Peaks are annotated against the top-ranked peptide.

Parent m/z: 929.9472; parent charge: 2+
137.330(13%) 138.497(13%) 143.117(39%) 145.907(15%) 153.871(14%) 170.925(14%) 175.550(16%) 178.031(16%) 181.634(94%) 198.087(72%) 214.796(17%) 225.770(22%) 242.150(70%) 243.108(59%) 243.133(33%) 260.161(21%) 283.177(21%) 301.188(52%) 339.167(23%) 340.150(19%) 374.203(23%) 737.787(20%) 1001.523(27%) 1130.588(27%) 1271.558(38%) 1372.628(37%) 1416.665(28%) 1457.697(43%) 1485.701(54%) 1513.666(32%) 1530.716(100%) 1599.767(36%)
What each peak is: 198.087 b3-H2O, 242.150 y2-H2O, 243.108 internal-NQ, 243.133 y2-NH3, 260.161 y2, 374.203 y3, 1001.523 y8, 1130.588 y9, 1271.558 b13, 1372.628 b14, 1416.665 y12, 1457.697 a15, 1485.701 b15, 1513.666 y14-NH3, 1530.716 y14, 1599.767 b16
Peptide call: GTGIGGGNDEREQTLNQL 80%; GTGIGGGNDEREQTLNQI 10%
Measured neutral mass: 1857.880 Da

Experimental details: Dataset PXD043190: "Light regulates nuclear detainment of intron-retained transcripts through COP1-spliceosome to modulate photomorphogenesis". The sample material stems from Arabidopsis thaliana. Recorded for this sample: genotype: DCS1 overexpression (YFP tag); treatment: immunoprecipitation bait DCS1 (YFP tag). enzyme=trypsin. Fragmentation was carried out by HCD, with Orbitrap Fusion as the instrument.